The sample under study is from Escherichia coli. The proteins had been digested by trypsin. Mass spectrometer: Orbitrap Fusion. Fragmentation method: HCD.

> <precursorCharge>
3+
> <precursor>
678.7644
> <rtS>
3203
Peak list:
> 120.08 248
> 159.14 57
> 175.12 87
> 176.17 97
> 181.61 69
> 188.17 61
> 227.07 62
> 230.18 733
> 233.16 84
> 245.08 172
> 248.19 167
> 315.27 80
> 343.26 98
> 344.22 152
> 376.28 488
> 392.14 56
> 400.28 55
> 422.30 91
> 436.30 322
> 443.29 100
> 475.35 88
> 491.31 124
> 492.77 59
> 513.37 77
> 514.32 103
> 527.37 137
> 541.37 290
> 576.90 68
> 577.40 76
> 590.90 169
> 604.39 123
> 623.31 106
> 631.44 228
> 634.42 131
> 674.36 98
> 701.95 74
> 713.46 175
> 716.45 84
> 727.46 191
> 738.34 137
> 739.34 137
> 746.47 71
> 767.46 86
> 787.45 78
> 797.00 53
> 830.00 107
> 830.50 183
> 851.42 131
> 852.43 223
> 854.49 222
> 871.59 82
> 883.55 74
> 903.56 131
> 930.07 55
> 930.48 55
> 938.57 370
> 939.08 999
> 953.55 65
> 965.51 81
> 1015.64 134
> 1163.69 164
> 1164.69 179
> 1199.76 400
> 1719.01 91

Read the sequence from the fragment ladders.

The 3+ precursor ion, m/z 678.7644, has neutral mass 2033.271 Da.

y series, read from the C-terminus, beginning at water plus a proton (19.018):
y1 376.28: +357.26 = K(+229.16)
y2 491.31: +115.03 = D
y3 604.39: +113.08 = L/I
y4 767.46: +163.07 = Y
y5 854.49: +87.03 = S
y6 953.55: +99.06 = V
y8 1163.69: +210.14 = possibly L/I + P
End of the y ladder to MH+: 870.59 = an unresolved gap

We read the b series from the N-terminus, starting from a proton (1.007):
b1 344.22: +343.21 = N with the terminal +229.16
b2 443.29: +99.07 = V
b3 514.32: +71.03 = A
b4 871.59: +357.27 = K(+229.16)

Putting the steps together: [+229.1629]-NVAK[+229.1629][210.14]VSYLDK[+229.1629]. This is not a full sequence. Each L may be isoleucine.

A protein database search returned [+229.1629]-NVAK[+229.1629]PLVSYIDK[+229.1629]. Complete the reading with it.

210.14: PL, 210.137 by calculation
The whole peptide comes to 2033.249 Da, against 2033.271 measured.

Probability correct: 99%
Fragment matches: y1 376.28 | b4++ 436.30 | b6++ 541.37 | y5 854.49 | b11++ iso1 830.50 | y8 iso1 1164.69 | b7++ 590.90 | y8 1163.69 | b1 344.22 | b8++ 634.42 | y2 491.31 | y3 604.39 | b11++ 830.00 | b3 514.32 | b2 443.29 | y4 767.46 | b4 871.59 | y6 953.55